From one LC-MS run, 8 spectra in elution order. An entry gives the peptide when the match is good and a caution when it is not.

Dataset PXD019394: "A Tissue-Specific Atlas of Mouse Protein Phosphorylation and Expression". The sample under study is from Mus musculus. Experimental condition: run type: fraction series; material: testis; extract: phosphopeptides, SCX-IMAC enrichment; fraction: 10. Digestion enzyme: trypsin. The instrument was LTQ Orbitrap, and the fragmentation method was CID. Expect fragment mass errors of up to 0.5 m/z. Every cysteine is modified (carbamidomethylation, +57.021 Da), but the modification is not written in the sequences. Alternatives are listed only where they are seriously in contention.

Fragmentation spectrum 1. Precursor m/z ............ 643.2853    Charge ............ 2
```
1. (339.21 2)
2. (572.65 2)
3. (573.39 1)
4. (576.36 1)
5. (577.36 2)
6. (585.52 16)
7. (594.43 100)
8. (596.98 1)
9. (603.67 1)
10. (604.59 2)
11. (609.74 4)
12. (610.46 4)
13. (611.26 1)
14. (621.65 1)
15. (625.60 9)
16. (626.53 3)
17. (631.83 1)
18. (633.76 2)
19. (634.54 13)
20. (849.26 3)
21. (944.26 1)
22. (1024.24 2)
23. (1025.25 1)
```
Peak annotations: 594.43 is precursor-H3PO4²⁺, 634.54 is precursor-H2O²⁺, 849.26 is y8, 1024.24 is b9-H2O, 339.21 is b3-H3PO4
Suggested sequence: RIS[Phospho]GSECATPK (moderate, 75%); else RISGS[Phospho]ECATPK (very weak, 10%)
Protein: Transcription initiation factor TFIID subunit 3 (Taf3, Q5HZG4)

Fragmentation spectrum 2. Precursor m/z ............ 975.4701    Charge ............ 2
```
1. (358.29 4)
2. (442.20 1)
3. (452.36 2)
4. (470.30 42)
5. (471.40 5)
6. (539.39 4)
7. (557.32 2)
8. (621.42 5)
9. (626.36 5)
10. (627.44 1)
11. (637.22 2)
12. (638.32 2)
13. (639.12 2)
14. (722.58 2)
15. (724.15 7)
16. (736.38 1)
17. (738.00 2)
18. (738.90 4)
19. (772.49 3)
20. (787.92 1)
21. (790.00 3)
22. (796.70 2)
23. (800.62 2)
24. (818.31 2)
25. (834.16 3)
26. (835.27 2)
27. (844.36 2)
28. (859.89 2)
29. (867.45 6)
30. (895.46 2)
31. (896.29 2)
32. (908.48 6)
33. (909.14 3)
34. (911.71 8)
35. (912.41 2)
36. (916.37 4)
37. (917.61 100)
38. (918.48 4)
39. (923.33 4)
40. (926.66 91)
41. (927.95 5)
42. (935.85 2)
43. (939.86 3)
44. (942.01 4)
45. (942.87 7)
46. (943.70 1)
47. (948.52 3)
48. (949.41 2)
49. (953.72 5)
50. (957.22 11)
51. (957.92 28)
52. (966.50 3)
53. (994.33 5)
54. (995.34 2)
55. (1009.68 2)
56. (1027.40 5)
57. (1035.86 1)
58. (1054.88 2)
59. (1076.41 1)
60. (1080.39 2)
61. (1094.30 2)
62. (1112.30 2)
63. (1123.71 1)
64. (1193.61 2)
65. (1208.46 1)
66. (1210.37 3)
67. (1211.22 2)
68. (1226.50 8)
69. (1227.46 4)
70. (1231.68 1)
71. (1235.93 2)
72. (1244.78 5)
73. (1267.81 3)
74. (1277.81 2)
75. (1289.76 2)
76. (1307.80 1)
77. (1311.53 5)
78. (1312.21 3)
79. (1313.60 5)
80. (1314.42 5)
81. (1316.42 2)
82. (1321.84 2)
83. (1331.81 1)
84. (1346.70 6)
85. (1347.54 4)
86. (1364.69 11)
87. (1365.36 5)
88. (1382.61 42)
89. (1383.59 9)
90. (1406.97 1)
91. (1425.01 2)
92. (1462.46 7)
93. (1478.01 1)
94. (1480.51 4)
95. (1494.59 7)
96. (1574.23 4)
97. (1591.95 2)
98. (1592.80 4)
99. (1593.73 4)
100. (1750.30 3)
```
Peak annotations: 926.66 is precursor-H3PO4²⁺, 470.30 is y4, 1382.61 is b15-H3PO4, 1383.59 is b15-H3PO4+i, 1226.50 is b13, 724.15 is y6, 1462.46 is b15-H2O, 1494.59 is y15-H3PO4, 471.40 is y4+i, 1313.60 is b14, 1311.53 is y12, 621.42 is b7-H2O, 994.33 is y9, 1027.40 is b11, 626.36 is y6-H3PO4, 1592.80 is y15, 1480.51 is b15, 1227.46 is b13+i, 923.33 is y8, 1593.73 is y15+i, 358.29 is b4, 539.39 is y5-H3PO4, 1210.37 is y11, 966.50 is precursor-H2O²⁺, 939.86 is y18²⁺, 637.22 is y5, 995.34 is y9+i, 1211.22 is y11+i, 627.44 is y6-H3PO4+i
Suggested sequence: AKGTPALTSEAAQSS[Phospho]PPTR (very strong, 98%)
Monoisotopic mass: 1948.9255 Da; Error: +0.1 ppm; Cleavages seen: 9 of 18; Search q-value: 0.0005; Protein: Ras-associating and dilute domain-containing protein (Radil, Q69Z89); Order not shown by the fragments: K2-T4, P5-L7, S9-E10, A12-Q13, P16-R19

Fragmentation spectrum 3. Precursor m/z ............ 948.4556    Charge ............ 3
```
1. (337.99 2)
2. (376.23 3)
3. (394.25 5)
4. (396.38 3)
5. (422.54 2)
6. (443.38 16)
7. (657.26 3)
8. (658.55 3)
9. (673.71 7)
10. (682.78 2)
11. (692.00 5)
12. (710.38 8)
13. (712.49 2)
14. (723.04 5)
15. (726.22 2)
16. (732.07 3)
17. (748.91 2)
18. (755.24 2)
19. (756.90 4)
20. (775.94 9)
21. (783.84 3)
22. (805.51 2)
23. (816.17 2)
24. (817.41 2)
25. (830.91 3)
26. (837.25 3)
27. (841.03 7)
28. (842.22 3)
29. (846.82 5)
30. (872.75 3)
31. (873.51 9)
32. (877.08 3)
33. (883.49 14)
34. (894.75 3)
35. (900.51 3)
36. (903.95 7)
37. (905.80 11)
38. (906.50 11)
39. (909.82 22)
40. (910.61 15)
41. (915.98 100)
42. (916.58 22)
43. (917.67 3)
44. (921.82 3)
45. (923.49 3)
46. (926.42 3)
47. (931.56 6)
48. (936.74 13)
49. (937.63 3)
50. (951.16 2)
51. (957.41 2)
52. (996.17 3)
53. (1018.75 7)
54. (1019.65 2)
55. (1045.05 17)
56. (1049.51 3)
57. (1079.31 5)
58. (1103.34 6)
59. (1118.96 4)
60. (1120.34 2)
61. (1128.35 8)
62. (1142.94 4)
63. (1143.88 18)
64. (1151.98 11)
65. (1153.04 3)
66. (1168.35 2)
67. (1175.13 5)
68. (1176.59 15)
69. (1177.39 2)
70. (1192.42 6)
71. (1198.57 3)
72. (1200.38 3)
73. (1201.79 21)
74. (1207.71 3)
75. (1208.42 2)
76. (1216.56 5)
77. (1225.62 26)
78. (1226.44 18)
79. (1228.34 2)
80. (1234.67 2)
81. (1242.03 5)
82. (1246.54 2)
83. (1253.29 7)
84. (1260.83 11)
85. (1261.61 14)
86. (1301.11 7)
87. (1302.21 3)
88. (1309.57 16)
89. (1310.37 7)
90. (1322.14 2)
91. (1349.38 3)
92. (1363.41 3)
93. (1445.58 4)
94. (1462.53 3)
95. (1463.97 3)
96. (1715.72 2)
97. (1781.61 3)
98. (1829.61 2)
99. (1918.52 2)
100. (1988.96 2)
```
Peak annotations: 915.98 is precursor-H3PO4³⁺, 1225.62 is y22²⁺, 1045.05 is y19²⁺, 443.38 is y4, 1309.57 is y24²⁺, 1176.59 is y22-H3PO4²⁺, 1260.83 is y24-H3PO4²⁺ or y23²⁺, 905.80 is y25³⁺, 1151.98 is b22-H3PO4²⁺ or b21²⁺, 873.51 is y24³⁺ or y25-H3PO4³⁺, 710.38 is y7, 1018.75 is b19-H3PO4²⁺, 394.25 is b4, 996.17 is y19-H3PO4²⁺, 376.23 is b4-H2O, 732.07 is y13²⁺, 657.26 is b7-H3PO4, 755.24 is b7
Suggested sequence: KPPAPPS[Phospho]PVQSQSPSTNWS[Phospho]PAVPAKK (moderate, 80%); else KPPAPPS[Phospho]PVQSQS[Phospho]PSTNWSPAVPAKK (very weak, 5%); else KPPAPPS[Phospho]PVQSQSPS[Phospho]TNWSPAVPAKK (very weak, 5%)
Protein: Serine/arginine repetitive matrix protein 1 (Srrm1, Q52KI8)

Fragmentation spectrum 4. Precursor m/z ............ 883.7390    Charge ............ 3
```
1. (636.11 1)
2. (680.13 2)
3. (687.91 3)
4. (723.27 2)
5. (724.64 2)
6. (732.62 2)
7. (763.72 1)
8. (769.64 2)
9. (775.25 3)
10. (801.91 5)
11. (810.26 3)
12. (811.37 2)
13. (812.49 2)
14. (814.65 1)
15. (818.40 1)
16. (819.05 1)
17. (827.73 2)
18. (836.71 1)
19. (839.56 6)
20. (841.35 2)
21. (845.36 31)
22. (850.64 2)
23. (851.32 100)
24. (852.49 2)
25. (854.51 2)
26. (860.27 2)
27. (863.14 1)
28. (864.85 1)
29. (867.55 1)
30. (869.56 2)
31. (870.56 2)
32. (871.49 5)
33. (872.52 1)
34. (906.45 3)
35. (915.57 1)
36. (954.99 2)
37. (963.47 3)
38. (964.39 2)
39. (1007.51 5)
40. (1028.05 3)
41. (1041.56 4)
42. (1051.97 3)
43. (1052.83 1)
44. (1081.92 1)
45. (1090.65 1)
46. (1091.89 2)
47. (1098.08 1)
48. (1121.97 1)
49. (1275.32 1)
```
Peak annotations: 851.32 is precursor-H3PO4³⁺, 871.49 is b16-H3PO4²⁺, 1041.56 is y19-H3PO4²⁺, 810.26 is y7, 687.91 is y12²⁺, 1028.05 is b19-H3PO4²⁺, 723.27 is y6, 1091.89 is b20-H3PO4²⁺, 811.37 is y7+i
Suggested sequence: VEQLS[Phospho]SGLEHDNLEAHSPEQPPR (weak, 45%); else VEQLSS[Phospho]GLEHDNLEAHSPEQPPR (weak, 40%)
Protein: Pyridoxal-dependent decarboxylase domain-containing protein 1 (Pdxdc1, Q99K01)

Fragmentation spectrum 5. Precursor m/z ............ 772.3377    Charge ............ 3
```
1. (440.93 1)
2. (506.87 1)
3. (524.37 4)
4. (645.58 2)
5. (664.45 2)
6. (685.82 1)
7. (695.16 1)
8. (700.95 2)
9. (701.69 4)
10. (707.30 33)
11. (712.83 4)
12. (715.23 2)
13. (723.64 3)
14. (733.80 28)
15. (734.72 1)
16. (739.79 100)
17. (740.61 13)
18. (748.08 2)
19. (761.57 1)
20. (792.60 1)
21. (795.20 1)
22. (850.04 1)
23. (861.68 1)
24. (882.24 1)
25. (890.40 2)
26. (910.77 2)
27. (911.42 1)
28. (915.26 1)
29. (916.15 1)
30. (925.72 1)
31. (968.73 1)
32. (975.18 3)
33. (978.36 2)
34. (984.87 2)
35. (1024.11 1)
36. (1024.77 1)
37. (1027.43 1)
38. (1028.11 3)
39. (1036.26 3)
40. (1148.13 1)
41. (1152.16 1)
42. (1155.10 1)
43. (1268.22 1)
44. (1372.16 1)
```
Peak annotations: 739.79 is precursor-H3PO4³⁺, 524.37 is y9²⁺, 712.83 is y12²⁺, 723.64 is b19³⁺, 890.40 is b9-H3PO4, 910.77 is y16²⁺
Suggested sequence: HLEDAGST[Phospho]PS[Phospho]IGENDLKFPK (weak, 50%); else HLEDAGS[Phospho]TPS[Phospho]IGENDLKFPK (very weak, 35%); else HLEDAGS[Phospho]T[Phospho]PSIGENDLKFPK (very weak, 5%)
Protein: Rapamycin-insensitive companion of mTOR (Rictor, Q6QI06)

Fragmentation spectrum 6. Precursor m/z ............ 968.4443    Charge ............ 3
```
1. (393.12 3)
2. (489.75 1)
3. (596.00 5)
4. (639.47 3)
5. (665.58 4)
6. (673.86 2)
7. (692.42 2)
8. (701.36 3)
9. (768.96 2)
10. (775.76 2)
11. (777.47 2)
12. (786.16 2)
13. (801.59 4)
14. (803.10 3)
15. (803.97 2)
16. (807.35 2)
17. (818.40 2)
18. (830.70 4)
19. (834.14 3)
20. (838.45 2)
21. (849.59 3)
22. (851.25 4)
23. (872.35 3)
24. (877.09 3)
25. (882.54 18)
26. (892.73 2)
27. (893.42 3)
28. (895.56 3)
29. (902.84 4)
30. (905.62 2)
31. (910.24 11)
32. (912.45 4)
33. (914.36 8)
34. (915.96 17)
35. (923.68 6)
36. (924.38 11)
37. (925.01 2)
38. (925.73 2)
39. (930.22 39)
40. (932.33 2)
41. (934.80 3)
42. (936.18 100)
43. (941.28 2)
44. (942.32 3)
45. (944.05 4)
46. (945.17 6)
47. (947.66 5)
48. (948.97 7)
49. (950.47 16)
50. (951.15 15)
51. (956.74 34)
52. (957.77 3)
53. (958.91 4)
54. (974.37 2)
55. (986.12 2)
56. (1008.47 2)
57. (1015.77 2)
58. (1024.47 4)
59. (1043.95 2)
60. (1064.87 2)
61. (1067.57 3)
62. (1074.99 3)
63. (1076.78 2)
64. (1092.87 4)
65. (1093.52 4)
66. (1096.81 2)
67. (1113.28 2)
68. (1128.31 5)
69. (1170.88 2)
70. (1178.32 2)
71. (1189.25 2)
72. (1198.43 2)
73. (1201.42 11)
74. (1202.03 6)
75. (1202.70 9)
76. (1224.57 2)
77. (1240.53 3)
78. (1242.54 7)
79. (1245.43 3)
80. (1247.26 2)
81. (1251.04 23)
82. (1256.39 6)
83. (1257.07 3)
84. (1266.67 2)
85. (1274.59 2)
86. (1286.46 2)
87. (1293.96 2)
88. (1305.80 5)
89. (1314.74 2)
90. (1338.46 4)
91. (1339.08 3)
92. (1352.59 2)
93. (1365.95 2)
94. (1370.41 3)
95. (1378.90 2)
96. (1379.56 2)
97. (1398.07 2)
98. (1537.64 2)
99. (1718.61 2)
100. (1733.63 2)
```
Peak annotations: 936.18 is precursor-H3PO4³⁺, 956.74 is b20-H3PO4²⁺, 1251.04 is y23²⁺, 882.54 is y25³⁺, 915.96 is y26³⁺, 910.24 is y26-NH3³⁺ or y26-H2O³⁺, 924.38 is y17²⁺, 1305.80 is b26²⁺, 701.36 is b8-H2O, 893.42 is y8, 872.35 is b10-H2O, 393.12 is y3
Suggested sequence: TGTGSPFAGNS[Phospho]PAREGEQDAGSLKDVFK (strong, 90%); else TGTGSPFAGNSPAREGEQDAGS[Phospho]LKDVFK (very weak, 10%)
Monoisotopic mass: 2902.3134 Da; Error: -0.8 ppm; Cleavages seen: 7 of 27; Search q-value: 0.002; Protein: Zinc finger CCCH domain-containing protein 4 (Zc3h4, Q6ZPZ3); Order not shown by the fragments: T1-G2, G4-S5, P6-S11, P12-A20, G21-D25, F27-K28

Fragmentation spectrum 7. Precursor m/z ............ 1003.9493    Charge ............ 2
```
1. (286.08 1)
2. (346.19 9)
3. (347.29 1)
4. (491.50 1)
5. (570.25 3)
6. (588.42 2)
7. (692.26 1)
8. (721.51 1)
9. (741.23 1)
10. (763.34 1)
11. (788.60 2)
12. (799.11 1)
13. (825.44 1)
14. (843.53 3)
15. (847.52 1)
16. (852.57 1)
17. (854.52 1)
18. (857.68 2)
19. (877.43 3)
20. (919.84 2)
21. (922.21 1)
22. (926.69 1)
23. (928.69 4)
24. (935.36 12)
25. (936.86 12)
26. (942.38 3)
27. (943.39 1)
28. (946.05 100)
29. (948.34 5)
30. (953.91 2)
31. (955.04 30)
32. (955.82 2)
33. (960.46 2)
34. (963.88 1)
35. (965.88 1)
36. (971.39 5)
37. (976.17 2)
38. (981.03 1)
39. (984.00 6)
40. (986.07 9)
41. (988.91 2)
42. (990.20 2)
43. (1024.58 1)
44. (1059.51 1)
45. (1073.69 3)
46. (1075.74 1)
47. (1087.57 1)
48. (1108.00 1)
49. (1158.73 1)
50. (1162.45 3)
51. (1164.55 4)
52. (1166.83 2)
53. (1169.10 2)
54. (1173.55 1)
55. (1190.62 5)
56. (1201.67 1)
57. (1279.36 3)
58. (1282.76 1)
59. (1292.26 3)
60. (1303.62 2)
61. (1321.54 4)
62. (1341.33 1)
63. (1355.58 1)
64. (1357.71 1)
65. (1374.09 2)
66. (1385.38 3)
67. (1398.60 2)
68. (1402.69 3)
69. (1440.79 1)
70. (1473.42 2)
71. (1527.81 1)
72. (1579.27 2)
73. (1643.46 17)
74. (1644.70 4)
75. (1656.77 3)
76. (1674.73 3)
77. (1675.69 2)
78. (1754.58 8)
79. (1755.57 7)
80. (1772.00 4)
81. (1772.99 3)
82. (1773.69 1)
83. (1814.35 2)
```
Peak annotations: 955.04 is precursor-H3PO4²⁺, 1643.46 is y14, 935.36 is y16²⁺, 346.19 is b3-H2O, 1754.58 is y15-H2O, 1190.62 is b11-H2O, 948.34 is b9, 1321.54 is b12, 1772.00 is y16-H3PO4, 1674.73 is y15-H3PO4, 1772.99 is y16-H3PO4+i, 1303.62 is b12-H2O, 1675.69 is y15-H3PO4+i
Suggested sequence: HPEGIVSEVEMLS[Phospho]SQER (weak, 55%); else HPEGIVSEVEMLSS[Phospho]QER (weak, 45%)
Protein: A-kinase anchor protein 12 (Akap12, Q9WTQ5)

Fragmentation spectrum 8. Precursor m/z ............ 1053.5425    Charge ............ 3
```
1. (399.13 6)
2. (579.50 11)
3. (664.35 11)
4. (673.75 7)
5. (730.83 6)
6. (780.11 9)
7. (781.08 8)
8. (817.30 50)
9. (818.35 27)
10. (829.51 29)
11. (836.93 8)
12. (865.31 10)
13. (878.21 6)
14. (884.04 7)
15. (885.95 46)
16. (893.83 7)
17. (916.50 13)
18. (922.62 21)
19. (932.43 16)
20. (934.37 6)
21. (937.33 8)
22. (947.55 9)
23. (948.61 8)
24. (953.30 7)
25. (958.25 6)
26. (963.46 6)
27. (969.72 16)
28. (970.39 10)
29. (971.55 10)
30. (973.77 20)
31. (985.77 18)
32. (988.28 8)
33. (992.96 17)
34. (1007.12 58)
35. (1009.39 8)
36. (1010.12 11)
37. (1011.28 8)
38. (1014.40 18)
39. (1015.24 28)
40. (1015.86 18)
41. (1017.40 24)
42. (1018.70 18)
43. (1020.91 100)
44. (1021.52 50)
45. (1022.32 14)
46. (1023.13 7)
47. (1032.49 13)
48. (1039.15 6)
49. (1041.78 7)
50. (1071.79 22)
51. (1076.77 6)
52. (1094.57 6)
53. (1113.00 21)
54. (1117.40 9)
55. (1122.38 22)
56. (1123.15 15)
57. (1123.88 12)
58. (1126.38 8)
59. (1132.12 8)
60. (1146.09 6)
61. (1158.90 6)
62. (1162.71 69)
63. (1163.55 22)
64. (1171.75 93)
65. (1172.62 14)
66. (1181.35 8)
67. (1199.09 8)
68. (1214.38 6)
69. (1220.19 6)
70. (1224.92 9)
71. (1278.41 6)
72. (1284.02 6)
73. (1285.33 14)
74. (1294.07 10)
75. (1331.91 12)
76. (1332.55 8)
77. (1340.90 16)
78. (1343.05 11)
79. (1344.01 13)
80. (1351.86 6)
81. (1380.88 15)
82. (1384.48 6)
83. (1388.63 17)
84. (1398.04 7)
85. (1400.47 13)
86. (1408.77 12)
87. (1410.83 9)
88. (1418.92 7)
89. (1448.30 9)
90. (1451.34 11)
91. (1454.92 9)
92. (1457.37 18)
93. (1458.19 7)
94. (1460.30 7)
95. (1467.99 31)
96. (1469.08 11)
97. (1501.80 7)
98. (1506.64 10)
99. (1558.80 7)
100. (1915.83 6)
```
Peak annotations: 1020.91 is precursor-H3PO4³⁺, 1171.75 is b21²⁺, 1162.71 is b21-H2O²⁺, 1007.12 is b18²⁺, 817.30 is y7, 885.95 is b15²⁺, 829.51 is b14²⁺, 818.35 is y7+i, 1017.40 is y9, 1071.79 is b19²⁺, 1122.38 is b21-H3PO4²⁺ or b20²⁺, 1113.00 is b20-H2O²⁺, 922.62 is b17-H3PO4²⁺ or y17²⁺, 1015.86 is y19²⁺ or y27³⁺, 1457.37 is b26²⁺, 1388.63 is y13, 1380.88 is y25²⁺, 916.50 is y8, 664.35 is b6-H3PO4, 1343.05 is b24²⁺, 865.31 is b16-H3PO4²⁺, 1294.07 is b24-H3PO4²⁺ or b23²⁺, 1506.64 is b27²⁺, 780.11 is b13²⁺ or b14-H3PO4²⁺, 1448.30 is b26-H2O²⁺, 836.93 is b15-H3PO4²⁺, 1199.09 is y22²⁺, 1501.80 is y14, 1558.80 is b13, 1915.83 is y18, 399.13 is b3, 1220.19 is b22²⁺, 730.83 is b13-H3PO4²⁺
Suggested sequence: IERPVS[Phospho]PLRDAEDVLGNAETVPFVLDVK (very strong, 99%)
Monoisotopic mass: 3157.6060 Da; Error: -0.1 ppm; Cleavages seen: 14 of 27; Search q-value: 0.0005; Protein: Beta-gamma crystallin domain containing 3 (Crybg3, A0A338P6N4); Order not shown by the fragments: I1-R3, P4-S6, P7-D10, A11-D13, G16-A18, F23-V24, L25-D26